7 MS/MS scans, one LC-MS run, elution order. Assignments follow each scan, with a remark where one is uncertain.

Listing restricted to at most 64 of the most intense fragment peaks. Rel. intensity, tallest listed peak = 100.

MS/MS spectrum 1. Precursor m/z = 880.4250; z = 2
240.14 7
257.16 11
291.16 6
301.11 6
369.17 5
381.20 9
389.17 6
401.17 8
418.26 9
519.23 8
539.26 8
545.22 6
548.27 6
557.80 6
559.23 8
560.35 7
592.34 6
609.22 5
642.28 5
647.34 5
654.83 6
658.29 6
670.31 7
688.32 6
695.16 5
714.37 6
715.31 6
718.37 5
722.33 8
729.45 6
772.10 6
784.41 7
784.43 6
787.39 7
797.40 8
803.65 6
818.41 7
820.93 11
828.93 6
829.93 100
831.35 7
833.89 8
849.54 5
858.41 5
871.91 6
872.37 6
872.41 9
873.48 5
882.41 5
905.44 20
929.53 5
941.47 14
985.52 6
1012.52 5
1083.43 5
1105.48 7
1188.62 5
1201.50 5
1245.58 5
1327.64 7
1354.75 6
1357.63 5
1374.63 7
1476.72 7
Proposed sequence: [+57.0215]-NLTEDNSQNQDLIAK
Confidence in the match: doubtful
Fragment ions: a2 (257.16); b3-NH3 (369.17); y7-NH3 (784.43); b7 (831.35); prec-NH3 2+ (871.91); prec-NH3 2+ isotope (872.41); b10 (1201.50); y12-NH3 (1357.63); y12 (1374.63)

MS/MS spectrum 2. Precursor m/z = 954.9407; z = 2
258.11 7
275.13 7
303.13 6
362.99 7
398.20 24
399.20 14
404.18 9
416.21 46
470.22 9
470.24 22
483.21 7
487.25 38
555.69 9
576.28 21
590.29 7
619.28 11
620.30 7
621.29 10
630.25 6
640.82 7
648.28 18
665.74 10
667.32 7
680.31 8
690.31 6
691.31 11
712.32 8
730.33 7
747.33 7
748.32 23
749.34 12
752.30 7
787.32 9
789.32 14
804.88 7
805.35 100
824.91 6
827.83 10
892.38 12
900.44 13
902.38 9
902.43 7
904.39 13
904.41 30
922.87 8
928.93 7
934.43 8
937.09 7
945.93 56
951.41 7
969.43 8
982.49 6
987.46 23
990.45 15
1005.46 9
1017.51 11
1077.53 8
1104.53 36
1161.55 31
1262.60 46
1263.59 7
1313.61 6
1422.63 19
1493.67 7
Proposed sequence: unidentified

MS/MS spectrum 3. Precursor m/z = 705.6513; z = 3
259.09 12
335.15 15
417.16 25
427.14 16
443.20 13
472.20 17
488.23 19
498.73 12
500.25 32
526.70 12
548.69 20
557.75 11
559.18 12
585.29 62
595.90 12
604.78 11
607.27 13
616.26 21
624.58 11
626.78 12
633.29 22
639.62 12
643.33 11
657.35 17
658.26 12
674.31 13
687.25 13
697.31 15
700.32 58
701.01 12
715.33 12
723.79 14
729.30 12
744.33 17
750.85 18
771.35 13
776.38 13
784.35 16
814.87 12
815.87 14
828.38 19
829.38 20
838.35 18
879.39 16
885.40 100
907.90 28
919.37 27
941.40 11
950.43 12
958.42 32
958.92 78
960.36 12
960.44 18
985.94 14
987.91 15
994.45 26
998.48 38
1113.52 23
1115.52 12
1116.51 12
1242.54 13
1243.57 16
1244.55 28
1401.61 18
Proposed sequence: no confident match

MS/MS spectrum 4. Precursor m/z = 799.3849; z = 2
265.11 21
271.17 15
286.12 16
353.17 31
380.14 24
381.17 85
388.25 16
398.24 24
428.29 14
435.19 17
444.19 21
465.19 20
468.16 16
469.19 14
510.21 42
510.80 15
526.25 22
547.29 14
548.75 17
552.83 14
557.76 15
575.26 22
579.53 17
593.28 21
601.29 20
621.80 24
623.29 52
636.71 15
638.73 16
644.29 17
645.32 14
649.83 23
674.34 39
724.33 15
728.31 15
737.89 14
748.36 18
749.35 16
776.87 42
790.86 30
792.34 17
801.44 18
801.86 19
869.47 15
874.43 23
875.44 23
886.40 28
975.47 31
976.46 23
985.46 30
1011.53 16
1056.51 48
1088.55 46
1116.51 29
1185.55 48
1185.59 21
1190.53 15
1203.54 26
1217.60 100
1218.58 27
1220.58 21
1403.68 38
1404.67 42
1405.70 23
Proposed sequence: [+57.0215]-HWELTAEGEEIAR
Confidence in the match: tentative
Not ruled out: H[+57.0215]WELTAEGEEIAR (doubtful)
Fragment ions (best match): a2 (353.17); b2 (381.17); b3 (510.21); b4 (623.29); y6 (674.34); b5 (724.33); prec-NH3 2+ (790.86); y8 (874.43); y8 isotope (875.44); y9 (975.47); y10 (1088.55); y11 (1217.60); y12 (1403.68); y12 isotope (1404.67)

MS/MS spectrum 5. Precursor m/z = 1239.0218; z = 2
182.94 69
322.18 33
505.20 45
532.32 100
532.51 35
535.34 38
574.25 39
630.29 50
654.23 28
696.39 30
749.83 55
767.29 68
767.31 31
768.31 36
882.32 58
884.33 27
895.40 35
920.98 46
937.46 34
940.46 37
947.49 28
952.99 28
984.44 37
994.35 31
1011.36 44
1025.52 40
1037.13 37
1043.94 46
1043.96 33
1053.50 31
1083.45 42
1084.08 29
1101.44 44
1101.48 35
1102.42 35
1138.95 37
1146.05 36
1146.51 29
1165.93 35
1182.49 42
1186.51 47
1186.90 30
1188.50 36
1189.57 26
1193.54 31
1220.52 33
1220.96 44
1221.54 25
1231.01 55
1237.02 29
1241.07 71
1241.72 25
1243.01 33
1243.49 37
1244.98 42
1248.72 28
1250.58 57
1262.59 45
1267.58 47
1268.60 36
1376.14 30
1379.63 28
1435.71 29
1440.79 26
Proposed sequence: GGYNPDYDESGGPDNEDYPLFR
Confidence in the match: leaning
Fragment ions: y2 (322.18); y4 (532.32); b7 (767.31); b8 (882.32); b9-NH3 (994.35); b9 (1011.36); y8 (1053.50); y12 (1379.63)

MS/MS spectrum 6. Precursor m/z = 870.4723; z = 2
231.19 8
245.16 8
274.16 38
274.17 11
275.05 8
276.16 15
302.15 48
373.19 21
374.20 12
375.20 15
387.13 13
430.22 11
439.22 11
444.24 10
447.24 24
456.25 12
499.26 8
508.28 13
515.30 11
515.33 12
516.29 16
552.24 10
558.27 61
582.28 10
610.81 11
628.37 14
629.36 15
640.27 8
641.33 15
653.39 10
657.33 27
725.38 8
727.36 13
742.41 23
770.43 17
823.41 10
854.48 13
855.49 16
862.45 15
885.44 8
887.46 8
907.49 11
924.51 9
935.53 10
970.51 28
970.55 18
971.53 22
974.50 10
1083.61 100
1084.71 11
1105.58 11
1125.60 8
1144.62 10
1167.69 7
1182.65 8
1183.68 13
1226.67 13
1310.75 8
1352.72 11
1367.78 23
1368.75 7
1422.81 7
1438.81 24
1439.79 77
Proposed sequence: [+57.0215]-MIAGQVLDINLAAEPK
Confidence in the match: leaning
Fragment ions: a2 (274.16); b2 (302.15); b3 (373.19); b4 (430.22); y4 (444.24); b5 (558.27); y6 (628.37); b6 (657.33); y7-NH3 (725.38); y7 (742.41); b7 (770.43); y8 (855.49); b8 (885.44); y9 (970.51); y10 (1083.61); y12 (1310.75); y14 (1438.81)

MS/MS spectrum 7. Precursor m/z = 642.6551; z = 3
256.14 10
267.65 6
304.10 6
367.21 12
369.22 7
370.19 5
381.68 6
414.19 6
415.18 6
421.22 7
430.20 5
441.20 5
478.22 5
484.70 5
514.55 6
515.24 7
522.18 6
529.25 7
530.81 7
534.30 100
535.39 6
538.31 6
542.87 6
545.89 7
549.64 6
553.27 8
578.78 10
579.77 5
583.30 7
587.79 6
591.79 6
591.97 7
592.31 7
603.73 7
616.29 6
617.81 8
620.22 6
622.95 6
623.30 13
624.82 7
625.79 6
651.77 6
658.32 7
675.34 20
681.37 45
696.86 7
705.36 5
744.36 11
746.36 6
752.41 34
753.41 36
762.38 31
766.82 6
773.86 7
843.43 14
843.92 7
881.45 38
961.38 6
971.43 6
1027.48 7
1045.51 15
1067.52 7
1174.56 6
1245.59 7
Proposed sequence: KFD[+57.0215]LNSPWEAFPVYR
Confidence in the match: doubtful
Not ruled out: [+57.0215]-KFDLNSPWEAFPVYR (doubtful); K[+57.0215]FDLNSPWEAFPVYR (doubtful)
Fragment ions (best match): y4 2+ (267.65); b7-H2O 2+ (421.22); b3-H2O (430.20); y4 (534.30); b9-H2O 2+ (578.78); b9 2+ (587.79); y10-NH3 2+ (617.81); b10 2+ (623.30); b5-NH3 (658.32); b5 (675.34); y5 (681.37); b6-H2O (744.36); y6 (752.41); b6 (762.38); y7 (881.45); b8-H2O (1027.48); b8 (1045.51); y8 (1067.52); b9 (1174.56); b10 (1245.59)

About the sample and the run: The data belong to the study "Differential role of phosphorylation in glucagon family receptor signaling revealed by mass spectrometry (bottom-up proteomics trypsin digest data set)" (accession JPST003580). Sampled organism(s): Homo sapiens. The sample: strain: FreeStyle 293-F; material: cells; treatment: vehicle (DMSO); time: 10 min. Protease: trypsin.